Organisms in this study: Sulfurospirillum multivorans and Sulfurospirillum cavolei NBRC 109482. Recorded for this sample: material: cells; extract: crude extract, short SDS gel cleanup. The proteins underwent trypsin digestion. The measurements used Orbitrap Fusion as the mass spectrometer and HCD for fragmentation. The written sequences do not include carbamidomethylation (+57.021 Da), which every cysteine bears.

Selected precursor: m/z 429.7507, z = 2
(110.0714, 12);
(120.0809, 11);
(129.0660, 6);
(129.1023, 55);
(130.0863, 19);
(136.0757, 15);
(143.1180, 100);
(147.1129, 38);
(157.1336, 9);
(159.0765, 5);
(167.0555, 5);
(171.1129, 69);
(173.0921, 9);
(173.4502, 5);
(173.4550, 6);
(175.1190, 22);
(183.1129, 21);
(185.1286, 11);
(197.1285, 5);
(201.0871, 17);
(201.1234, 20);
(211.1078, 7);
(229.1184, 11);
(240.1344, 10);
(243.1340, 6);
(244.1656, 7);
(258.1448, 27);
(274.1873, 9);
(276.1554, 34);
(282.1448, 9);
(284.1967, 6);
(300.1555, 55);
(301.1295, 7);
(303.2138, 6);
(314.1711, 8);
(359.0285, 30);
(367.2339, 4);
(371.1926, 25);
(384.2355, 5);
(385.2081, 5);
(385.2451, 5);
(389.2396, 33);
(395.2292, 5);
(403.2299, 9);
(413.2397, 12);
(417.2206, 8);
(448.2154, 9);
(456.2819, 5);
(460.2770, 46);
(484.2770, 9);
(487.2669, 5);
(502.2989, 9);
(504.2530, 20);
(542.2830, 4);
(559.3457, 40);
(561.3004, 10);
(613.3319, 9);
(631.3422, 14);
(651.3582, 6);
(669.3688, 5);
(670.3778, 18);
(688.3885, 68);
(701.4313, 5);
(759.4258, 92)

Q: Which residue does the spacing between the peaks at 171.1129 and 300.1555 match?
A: Subtraction gives 129.0426, which matches the residue mass of glutamate (E) (129.0426).

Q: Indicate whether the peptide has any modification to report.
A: No modification to report.

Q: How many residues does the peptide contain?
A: 8 residues long.

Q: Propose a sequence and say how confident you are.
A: VAEVALEK 0.99

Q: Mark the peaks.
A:
129.10  y1-H2O
130.09  y1-NH3
143.12  a2
147.11  y1
157.13  int. AL-CO
171.11  b2
173.09  int. AE-CO
185.13  int. AL
201.09  int. AE
201.12  int. EV-CO
211.11  int. EV-H2O
229.12  int. EV
243.13  int. LE
258.14  y2-H2O
276.16  y2
282.14  b3-H2O
284.20  int. VAL
300.16  b3
314.17  int. ALE
371.19  int. AEVA
389.24  y3
413.24  int. EVAL
460.28  y4
559.35  y5
670.38  y6-H2O
688.39  y6
759.43  y7

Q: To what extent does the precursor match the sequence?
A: +1.2 ppm, based on a calculated m/z of 429.7502.

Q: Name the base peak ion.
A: The signal at m/z 143.1180 corresponds to a2, namely the first 2 residues (VA), charge 1+, minus CO.

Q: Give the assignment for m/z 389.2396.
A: It is y3 at m/z 389.2396: the last 3 residues (LEK), charge 1+.

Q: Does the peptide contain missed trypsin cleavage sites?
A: None present.